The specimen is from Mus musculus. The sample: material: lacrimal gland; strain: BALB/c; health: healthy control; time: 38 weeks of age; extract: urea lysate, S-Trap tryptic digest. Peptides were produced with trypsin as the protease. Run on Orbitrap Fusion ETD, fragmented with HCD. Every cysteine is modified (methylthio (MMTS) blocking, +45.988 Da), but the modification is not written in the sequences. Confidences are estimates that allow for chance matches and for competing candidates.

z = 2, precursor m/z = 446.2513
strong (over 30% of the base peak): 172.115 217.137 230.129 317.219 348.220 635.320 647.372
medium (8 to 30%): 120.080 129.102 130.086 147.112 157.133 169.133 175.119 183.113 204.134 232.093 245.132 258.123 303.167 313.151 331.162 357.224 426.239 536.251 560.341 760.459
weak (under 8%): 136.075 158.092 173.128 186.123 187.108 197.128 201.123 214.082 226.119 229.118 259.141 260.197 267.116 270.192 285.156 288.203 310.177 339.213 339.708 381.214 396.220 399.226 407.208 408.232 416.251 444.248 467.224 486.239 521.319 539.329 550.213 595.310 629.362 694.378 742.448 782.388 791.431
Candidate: MLSGSVIGK
P(correct): 99%
Modifications: none; Chemical formula: C38H70N10O12S; Species: Mus musculus; Precursor neutral mass: 890.488 Da; Stretches of unproven order: G4-V6
Peak identities: [(129.102, "y_1-H2O"), (130.086, "y_1-NH3"), (147.112, "y_1"), (186.123, "y_2-H2O"), (187.108, "y_2-NH3"), (204.134, "y_2"), (214.082, "internal-SGS-H2O"), (217.137, "a_2"), (232.093, "internal-SGS"), (245.132, "b_2"), (317.219, "y_3"), (331.162, "internal-SGSV"), (560.341, "y_6"), (629.362, "y_7-H2O"), (647.372, "y_7"), (742.448, "y_8-H2O"), (760.459, "y_8")]